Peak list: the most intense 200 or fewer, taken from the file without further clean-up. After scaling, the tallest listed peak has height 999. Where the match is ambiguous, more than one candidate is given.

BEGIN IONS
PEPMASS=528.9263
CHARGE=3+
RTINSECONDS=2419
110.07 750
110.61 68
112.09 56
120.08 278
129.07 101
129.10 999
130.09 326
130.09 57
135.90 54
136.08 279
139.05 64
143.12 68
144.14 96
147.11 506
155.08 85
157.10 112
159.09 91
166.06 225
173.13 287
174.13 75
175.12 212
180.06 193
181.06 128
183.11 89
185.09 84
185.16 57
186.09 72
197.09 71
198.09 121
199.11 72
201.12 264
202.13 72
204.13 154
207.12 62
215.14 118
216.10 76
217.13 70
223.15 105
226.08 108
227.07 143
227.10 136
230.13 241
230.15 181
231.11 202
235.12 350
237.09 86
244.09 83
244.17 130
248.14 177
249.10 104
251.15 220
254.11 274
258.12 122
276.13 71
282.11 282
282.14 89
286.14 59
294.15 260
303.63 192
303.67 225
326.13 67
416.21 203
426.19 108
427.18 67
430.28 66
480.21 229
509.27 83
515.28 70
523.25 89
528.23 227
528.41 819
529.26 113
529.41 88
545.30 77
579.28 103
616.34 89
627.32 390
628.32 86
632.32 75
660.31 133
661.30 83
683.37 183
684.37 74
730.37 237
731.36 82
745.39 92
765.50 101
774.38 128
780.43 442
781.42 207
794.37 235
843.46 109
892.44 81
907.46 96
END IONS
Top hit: QDISPHITNVGEM[Oxidation]K (firm)
Modified residues: oxidation on M13
Elemental formula: C66H109N19O24S
Calculated mass: 1583.7614 Da
Matched intensity: 35%
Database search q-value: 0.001
Measured neutral mass: 1583.757 Da
Order not fixed by the main ion series: Q1-D2, I3-H6, G11-E12
Identified fragments: y1 at 147.11; y2 at 294.15; y4 at 480.21; y5 at 579.28; y7 at 794.37; y8 at 907.46; b2 at 244.09; b8 at 892.44; y1-H2O at 129.10; y1-NH3 at 130.09; y2-CH4SO at 230.15; y2-H2O at 276.13; y4-CH4SO at 416.21; y5-CH4SO at 515.28; y7-CH4SO at 730.37; y8-CH4SO at 843.46; b2-H2O at 226.08; b2-NH3 at 227.07; b4-H2O at 426.19; b4-NH3 at 427.18; b6-H2O at 660.31; b6-NH3 at 661.30; b7-NH3 at 774.38; a2 at 216.10; parent-NH3 3+ at 523.25; int. VGE at 286.14; imm H at 110.07

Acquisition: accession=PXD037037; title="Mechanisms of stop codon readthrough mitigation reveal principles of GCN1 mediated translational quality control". Species listed for the study: Caenorhabditis elegans and Homo sapiens. Proteins were cut into peptides with trypsin. Fragmentation: HCD; instrument: Q Exactive HF.